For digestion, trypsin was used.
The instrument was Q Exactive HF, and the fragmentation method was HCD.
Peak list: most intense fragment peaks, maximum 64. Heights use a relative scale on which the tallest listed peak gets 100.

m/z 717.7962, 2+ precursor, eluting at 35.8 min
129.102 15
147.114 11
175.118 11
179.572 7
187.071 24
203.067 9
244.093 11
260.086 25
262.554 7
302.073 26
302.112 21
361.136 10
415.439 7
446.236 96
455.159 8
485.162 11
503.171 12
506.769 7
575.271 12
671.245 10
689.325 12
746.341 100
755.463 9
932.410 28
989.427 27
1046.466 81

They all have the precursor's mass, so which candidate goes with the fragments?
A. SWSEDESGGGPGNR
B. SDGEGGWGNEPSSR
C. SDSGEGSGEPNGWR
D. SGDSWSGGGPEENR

B (SDGEGGWGNEPSSR). Count the b and y ions that match: 1 for A, 11 for B, 2 for C and 2 for D.

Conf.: almost certain, 99%
Matched peaks:
ion	m/z
y1	175.118
y4	446.236
y5	575.271
y6	689.325
y7	746.341
y8	932.410
y9	989.427
y10	1046.466
b2	203.067
b3	260.086
b6	503.171
b6-18	485.162
b7-18	671.245
GE internal	187.071
NE internal	244.093